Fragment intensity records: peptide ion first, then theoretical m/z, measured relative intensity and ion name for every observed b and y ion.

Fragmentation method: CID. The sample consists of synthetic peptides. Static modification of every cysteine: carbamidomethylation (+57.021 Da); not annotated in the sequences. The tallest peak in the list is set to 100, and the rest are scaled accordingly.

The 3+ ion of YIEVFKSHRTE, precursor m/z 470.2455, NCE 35
249.11: 19 "y2";
277.15: 6 "b2";
379.20: 1 "y6²⁺";
405.21: 1 "y3";
406.20: 2 "b3";
434.23: 1 "b7²⁺";
452.74: 5 "y7²⁺";
502.76: 8 "b8²⁺";
566.79: 100 "y9²⁺";
623.33: 7 "y10²⁺";
629.30: 2 "y5";
631.34: 5 "b10²⁺"

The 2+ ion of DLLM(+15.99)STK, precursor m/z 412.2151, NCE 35
147.11: 1 "y1";
229.12: 36 "b2";
248.16: 1 "y2";
298.16: 5 "y5²⁺";
335.19: 7 "y3";
342.20: 9 "b3";
354.70: 2 "y6²⁺";
482.23: 26 "y4";
489.24: 4 "b4";
595.31: 100 "y5";
677.32: 2 "b6"

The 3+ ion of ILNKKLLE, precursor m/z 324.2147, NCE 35
148.06: 9 "y1";
227.18: 7 "b2";
315.71: 2 "y5²⁺";
355.75: 4 "b6²⁺";
372.73: 33 "y6²⁺";
374.23: 2 "y3";
412.29: 11 "b7²⁺";
429.28: 100 "y7²⁺";
597.41: 7 "b5"

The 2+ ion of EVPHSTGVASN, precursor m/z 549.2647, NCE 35
220.09: 66 "y2";
229.12: 19 "b2";
291.13: 96 "y3";
386.68: 2 "y8²⁺";
390.20: 5 "y4";
435.21: 100 "y9²⁺";
439.72: 11 "b9²⁺";
447.22: 12 "y5";
463.23: 5 "b4";
483.24: 35 "b10²⁺";
484.74: 5 "y10²⁺";
635.30: 6 "y7";
651.31: 7 "b6";
708.33: 4 "b7";
772.36: 2 "y8";
807.40: 97 "b8";
869.41: 100 "y9";
878.44: 72 "b9";
965.47: 47 "b10"

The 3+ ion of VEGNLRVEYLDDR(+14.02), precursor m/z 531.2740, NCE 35
189.13: 3 "y1";
229.12: 12 "b2";
286.14: 1 "b3";
304.16: 11 "y2";
335.19: 1 "b6²⁺";
348.17: 2 "y5²⁺";
384.72: 2 "b7²⁺";
400.18: 5 "b4";
412.69: 1 "y6²⁺";
419.19: 7 "y3";
449.24: 5 "b8²⁺";
462.23: 1 "y7²⁺";
513.27: 24 "b5";
540.28: 4 "y8²⁺";
587.32: 4 "b10²⁺";
596.82: 4 "y9²⁺";
644.83: 6 "b11²⁺";
653.84: 5 "y10²⁺";
669.37: 4 "b6";
682.35: 100 "y11²⁺";
695.34: 7 "y5";
702.34: 3 "b12²⁺";
746.87: 40 "y12²⁺";
768.44: 1 "b7";
824.38: 2 "y6";
897.48: 1 "b8";
1060.54: 2 "b9"

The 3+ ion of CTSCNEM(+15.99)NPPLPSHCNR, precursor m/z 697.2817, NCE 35
262.09: 10 "b2";
289.16: 1 "y2";
293.63: 5 "y4²⁺";
337.15: 2 "y5²⁺";
349.12: 3 "b3";
385.67: 54 "y6²⁺";
442.21: 2 "y7²⁺";
449.19: 8 "y3";
490.74: 13 "y8²⁺";
509.15: 3 "b4";
539.27: 85 "y9²⁺";
586.25: 8 "y4";
596.29: 16 "y10²⁺";
623.19: 4 "b5";
669.81: 18 "y11²⁺";
673.28: 8 "y5";
734.33: 12 "y12²⁺";
752.23: 6 "b6";
770.34: 55 "y6";
791.35: 23 "y13²⁺";
821.33: 2 "b14²⁺";
871.36: 32 "y14²⁺";
883.42: 13 "y7";
899.27: 3 "b7";
901.34: 1 "b15²⁺";
914.88: 100 "y15²⁺";
958.36: 1 "b16²⁺";
965.40: 7 "y16²⁺";
980.47: 14 "y8";
1013.31: 20 "b8";
1077.53: 9 "y9";
1110.36: 1 "b9";
1191.57: 1 "y10";
1320.50: 6 "b11"

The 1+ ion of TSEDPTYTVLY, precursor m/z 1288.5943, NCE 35
433.16: 3 "b4";
631.26: 4 "b6";
658.34: 1 "y5";
759.39: 1 "y6";
794.32: 34 "b7";
856.45: 18 "y7";
895.37: 25 "b8";
971.47: 4 "y8";
994.44: 95 "b9";
1100.51: 1 "y9";
1107.52: 100 "b10"

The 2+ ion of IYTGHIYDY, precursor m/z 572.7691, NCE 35
182.08: 22 "y1";
277.15: 28 "b2";
297.11: 25 "y2";
378.20: 5 "b3";
435.22: 2 "b4";
460.17: 10 "y3";
482.23: 32 "b8²⁺";
516.23: 5 "y8²⁺";
685.37: 14 "b6";
710.31: 3 "y5";
767.34: 10 "y6";
848.43: 43 "b7";
868.38: 100 "y7";
963.46: 59 "b8";
1031.45: 8 "y8"

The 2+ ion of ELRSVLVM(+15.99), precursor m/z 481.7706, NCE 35
166.05: 74 "y1";
243.13: 2 "b2";
265.12: 61 "y2";
378.21: 18 "y3";
399.24: 10 "b3";
564.31: 4 "y5";
585.34: 17 "b5";
698.42: 51 "b6";
720.41: 5 "y6";
797.49: 100 "b7"